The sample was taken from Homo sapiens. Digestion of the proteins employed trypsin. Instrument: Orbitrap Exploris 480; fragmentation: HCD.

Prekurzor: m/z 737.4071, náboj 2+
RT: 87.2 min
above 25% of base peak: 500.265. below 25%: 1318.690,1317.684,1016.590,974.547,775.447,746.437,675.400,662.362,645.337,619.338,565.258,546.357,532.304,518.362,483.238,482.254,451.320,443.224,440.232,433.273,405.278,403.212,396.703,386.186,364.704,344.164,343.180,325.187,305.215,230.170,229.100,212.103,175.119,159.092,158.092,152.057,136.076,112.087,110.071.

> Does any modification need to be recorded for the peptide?
Yes. To be listed: a TMTpro tag on the N-terminus.

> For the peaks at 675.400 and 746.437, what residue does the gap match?
For a gap of 71.037, the match is alanine (A), with residue mass 71.037.

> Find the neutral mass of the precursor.
Mass (neutral) 1472.800 Da, computed as (m/z − 1.00728) × 2.

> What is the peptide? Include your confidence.
  [+304.2071]-QIEALDPPMR (0.99)

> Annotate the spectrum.
175.119 (y1), 403.212 (y3), 500.265 (y4), 433.273 (b1), 546.357 (b2), 675.400 (b3), 746.437 (b4), 974.547 (b6), 158.092 (y1-NH3), 386.186 (y3-NH3), 482.254 (y4-H2O), 483.238 (y4-NH3), 405.278 (a1), 518.362 (a2), 229.100 (int. PM), 112.087 (imm. R-NH3), 305.215 (tag ion)